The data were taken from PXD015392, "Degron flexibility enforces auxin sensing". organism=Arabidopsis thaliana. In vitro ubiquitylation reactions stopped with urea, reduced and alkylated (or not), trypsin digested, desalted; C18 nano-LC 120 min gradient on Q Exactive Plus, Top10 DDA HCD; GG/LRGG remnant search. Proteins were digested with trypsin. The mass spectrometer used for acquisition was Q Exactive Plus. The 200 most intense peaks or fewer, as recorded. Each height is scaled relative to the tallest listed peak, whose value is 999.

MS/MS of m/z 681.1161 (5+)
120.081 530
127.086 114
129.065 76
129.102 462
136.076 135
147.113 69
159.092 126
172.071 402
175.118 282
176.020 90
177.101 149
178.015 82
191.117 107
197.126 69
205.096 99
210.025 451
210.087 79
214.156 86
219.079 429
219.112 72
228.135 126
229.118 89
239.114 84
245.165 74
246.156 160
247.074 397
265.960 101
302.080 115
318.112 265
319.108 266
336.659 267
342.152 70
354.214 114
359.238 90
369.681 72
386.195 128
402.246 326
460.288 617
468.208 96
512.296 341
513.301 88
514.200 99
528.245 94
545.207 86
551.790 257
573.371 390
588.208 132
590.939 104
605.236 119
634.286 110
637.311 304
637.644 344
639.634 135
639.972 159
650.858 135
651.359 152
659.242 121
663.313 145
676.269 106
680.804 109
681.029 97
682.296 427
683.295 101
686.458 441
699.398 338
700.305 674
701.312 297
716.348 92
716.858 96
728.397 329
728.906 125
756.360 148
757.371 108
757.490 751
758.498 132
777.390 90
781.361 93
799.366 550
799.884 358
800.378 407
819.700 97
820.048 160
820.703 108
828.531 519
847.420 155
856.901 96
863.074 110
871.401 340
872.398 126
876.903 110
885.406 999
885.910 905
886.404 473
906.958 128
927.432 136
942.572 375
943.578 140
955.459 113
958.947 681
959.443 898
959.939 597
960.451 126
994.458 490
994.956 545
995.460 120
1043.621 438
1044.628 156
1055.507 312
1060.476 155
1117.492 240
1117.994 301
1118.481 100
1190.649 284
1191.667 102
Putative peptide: GFHGDSVVQQIDMAFGNSNRQEIDEDLHSR, probability 99%
Elemental formula: C142H217N45O51S
Error: -1.5 ppm
Explained intensity: 44%
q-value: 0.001
Precursor neutral mass: 3400.544 Da
Order not shown by the fragments: G1-F2, G4-D5, S6-V7, D12-M13, S18-I23, E25-D26, L27-S29
Peak assignments:
mz,ion
885.41,y15++
885.91,y15++ M+1
959.44,y16++ M+1
958.95,y16++
700.31,b7
959.94,y16++ M+2
799.37,b8
994.96,y17++ M+1
120.08,imm F
994.46,y17++
886.40,y15++ M+2
799.88,y13++
512.30,y4
871.40,y7
1055.51,b10
1117.99,y19++ M+1
701.31,b7 M+1
175.12,y1
318.11,DMA internal
1117.49,y19++
639.97,y16+++ M+1
177.10,a2
756.36,y6
663.31,y17+++
927.43,b9
639.63,y16+++
872.40,y7 M+1
995.46,y17++ M+2
876.90,y15-NH3++
514.20,b5
205.10,b2
856.90,y14++
528.25,b10++
781.36,b8-H2O
513.30,y4 M+1
369.68,y6-H2O++
342.15,b3